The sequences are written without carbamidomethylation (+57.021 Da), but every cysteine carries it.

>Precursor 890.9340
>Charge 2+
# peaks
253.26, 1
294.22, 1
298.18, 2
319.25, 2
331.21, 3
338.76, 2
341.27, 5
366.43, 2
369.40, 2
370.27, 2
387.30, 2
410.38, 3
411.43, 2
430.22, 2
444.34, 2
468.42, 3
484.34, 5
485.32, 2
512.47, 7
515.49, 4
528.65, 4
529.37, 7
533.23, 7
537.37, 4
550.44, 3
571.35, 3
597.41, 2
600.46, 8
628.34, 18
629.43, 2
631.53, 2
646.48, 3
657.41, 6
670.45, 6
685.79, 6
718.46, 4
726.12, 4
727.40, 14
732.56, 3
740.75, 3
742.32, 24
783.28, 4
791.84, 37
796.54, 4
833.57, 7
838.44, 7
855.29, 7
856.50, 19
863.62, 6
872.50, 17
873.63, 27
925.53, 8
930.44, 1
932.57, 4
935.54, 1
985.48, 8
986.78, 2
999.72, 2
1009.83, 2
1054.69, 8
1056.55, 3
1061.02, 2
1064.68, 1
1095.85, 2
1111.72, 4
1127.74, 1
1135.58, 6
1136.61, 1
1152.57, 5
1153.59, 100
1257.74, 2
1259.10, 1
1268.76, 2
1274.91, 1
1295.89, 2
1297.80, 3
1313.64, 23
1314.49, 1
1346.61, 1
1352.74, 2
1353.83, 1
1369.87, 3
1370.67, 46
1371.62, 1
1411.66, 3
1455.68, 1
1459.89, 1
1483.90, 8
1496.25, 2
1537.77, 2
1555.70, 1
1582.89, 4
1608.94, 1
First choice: VVVLGCPAEEGGENGSAK[Label:13C(6)15N(2)]
Est. probability: 0.99
Modified residues: a heavy SILAC label on K18
Chemical formula: C67[13C]6H121N19[15N]2O28S
Theoretical neutral mass: 1779.8553 Da
Precursor error: -1.0 ppm
Matched intensity: 65%
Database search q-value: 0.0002
Precursor neutral mass: 1779.853 Da
Stretches of unproven order: G12-E13, G15-K18
Marked peaks: b(5) 468.42; y(5) 484.34; a(6) 600.46; b(6) 628.34; b(6) M+1 629.43; y(13)^2 657.41; y(7) 670.45; y(8) 727.40; y(15)^2 742.32; y(16)^2 791.84; b(8) 796.54; y(9)-H2O 838.44; y(9) 856.50; b(9) 925.53; y(10) 985.48; b(10) 1054.69; y(11) 1056.55; b(11) 1111.72; y(12)-H2O 1135.58; y(12) 1153.59; b(13) 1297.80; y(13) 1313.64; y(13) M+1 1314.49; y(14)-H2O 1352.74; y(14)-H2O M+1 1353.83; y(14) 1370.67; y(14) M+1 1371.62; b(14) 1411.66; y(15) 1483.90; b(16)-H2O 1537.77; y(16) 1582.89

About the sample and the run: Source species: Staphylococcus aureus subsp. aureus str. Newman. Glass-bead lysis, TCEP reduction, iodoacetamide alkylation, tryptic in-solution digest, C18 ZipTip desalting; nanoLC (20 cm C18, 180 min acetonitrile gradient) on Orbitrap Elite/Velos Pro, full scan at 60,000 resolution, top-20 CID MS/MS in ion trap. Sample conditions: strain: Newman; material: cells; medium: chemically defined medium without methionine; treatment: methionine addition after methionine deprivation; dose: 10 mM methionine. Protein cleavage by trypsin. Fragment masses are of low resolution, good to about 0.5 m/z.